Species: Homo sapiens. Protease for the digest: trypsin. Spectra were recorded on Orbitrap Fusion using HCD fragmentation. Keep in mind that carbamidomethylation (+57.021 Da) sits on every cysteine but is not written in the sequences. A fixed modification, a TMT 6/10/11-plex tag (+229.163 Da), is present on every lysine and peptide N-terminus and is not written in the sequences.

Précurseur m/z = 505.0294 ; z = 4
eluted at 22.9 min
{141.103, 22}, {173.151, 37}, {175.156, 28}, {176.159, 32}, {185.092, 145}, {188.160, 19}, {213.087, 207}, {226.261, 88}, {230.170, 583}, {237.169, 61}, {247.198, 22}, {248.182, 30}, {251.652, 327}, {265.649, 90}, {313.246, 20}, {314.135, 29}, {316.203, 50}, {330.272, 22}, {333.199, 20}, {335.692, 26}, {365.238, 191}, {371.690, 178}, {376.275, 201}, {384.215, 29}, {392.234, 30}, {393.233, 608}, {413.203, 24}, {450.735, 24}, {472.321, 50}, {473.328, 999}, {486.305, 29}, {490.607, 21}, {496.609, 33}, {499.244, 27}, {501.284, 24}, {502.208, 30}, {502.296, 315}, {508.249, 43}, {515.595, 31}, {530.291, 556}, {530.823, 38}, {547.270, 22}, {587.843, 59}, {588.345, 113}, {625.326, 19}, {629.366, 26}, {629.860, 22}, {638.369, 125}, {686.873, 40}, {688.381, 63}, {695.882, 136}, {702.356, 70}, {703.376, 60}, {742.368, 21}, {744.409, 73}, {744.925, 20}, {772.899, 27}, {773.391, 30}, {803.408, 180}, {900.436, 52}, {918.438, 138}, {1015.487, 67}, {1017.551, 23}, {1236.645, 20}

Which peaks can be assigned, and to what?
y1 (376.275), y2 (473.328), y2^2 (237.169), y4 (703.376), y5^2 (530.823), y6^2 (587.843), y6^3 (392.234), y7^2 (638.369), y8^2 (695.882), y9^2 (744.409), y9^3 (496.609), b1 (393.233), b2 (530.291), b2^2 (265.649), b4 (742.368), b4^2 (371.690), b9^2 (772.899), b9^3 (515.595), y7-18^2 (629.366), y7-17^2 (629.860), y8-18^2 (686.873), b5-18^2 (413.203), a1 (365.238), a2 (502.296), internal PD-28 (185.092), internal PD (213.087), internal PDT (314.135), internal DTNK (688.381), internal NKDD (702.356), tag ion (230.170)

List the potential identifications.
#1 YHPDTNKDDPK: 99%

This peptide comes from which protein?
DnaJ homolog subfamily A member 3, mitochondrial (DNAJA3, Q96EY1), residues 120 to 130.